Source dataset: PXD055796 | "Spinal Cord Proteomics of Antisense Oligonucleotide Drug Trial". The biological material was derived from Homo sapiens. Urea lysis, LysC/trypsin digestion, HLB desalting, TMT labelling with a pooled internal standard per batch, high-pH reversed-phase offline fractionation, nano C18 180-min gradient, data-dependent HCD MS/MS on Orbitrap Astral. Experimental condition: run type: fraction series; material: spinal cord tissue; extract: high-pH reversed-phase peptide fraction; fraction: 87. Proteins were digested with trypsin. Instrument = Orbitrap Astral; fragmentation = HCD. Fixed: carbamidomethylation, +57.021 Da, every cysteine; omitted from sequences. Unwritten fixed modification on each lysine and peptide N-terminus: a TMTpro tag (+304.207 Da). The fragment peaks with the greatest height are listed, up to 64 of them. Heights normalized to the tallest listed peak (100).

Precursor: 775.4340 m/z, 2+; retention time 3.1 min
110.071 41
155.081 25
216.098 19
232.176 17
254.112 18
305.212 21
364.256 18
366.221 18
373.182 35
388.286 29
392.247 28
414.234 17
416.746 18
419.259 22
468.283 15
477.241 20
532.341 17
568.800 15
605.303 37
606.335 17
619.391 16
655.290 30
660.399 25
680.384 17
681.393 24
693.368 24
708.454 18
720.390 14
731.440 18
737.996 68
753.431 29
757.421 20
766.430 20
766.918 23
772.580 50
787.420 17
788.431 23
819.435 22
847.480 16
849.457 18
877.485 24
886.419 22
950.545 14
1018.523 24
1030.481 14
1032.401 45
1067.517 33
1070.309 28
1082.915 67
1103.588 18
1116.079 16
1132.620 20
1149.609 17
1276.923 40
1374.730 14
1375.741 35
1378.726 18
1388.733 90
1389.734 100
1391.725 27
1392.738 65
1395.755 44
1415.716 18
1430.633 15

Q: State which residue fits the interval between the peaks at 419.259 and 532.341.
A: A difference of 113.082 is observed; it matches leucine or isoleucine (L/I), residue mass 113.084.

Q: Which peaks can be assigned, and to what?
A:
y4	477.241
y6	605.303
y8	819.435
y10	1018.523
b1	419.259
b2	532.341
b3	660.399
b4	731.440
b11	1375.741
y3-NH3	373.182
p-H2O 2+	766.430
p-NH3 2+	766.918
whole tag	305.212

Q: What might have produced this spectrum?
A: NIQATLGASSQR
Probability correct: 99%
Also possible: nothing close

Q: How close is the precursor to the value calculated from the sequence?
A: Theoretical m/z = 775.4345, thus error = -0.7 ppm.

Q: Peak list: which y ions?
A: y4, y6, y8 and y10.

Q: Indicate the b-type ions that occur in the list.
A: b1, b2, b3, b4 and b11.